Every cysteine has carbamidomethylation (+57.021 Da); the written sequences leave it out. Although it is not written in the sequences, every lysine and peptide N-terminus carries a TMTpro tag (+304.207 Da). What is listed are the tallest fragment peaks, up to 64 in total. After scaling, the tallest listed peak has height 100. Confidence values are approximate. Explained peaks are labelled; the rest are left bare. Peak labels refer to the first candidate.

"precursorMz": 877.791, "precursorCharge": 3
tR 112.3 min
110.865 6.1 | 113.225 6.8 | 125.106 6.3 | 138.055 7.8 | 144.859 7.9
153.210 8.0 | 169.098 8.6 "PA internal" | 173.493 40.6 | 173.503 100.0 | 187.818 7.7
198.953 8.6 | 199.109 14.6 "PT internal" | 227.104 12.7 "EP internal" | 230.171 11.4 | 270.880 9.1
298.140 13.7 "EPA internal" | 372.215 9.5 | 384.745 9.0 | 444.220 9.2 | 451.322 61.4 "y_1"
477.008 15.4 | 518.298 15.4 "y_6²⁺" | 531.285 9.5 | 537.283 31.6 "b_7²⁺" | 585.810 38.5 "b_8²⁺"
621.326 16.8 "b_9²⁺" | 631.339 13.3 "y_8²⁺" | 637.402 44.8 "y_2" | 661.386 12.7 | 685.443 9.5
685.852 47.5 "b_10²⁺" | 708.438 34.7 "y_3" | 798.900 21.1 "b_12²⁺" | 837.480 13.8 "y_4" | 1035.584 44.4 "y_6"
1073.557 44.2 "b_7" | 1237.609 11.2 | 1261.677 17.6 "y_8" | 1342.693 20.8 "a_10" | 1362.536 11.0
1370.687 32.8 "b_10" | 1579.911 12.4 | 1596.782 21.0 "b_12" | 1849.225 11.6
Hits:
* RGEEPAEPAEPEPTEAWK, confident
Elemental formula: C104[13C]14H181N25[15N]4O38 | Monoisotopic mass: 2630.3473 Da | Intensity explained: 63% | Backbone bonds with an ion: 9 of 17 | From protein: Protein 4.1 (Epb41, P48193) | Protein positions: 592-609 | Precursor neutral mass: 2630.351 Da

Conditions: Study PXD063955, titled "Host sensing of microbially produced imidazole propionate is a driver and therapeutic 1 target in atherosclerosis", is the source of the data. Organism(s): Mus musculus. The peptides result from digestion with trypsin. Run on Orbitrap Fusion, fragmented with HCD.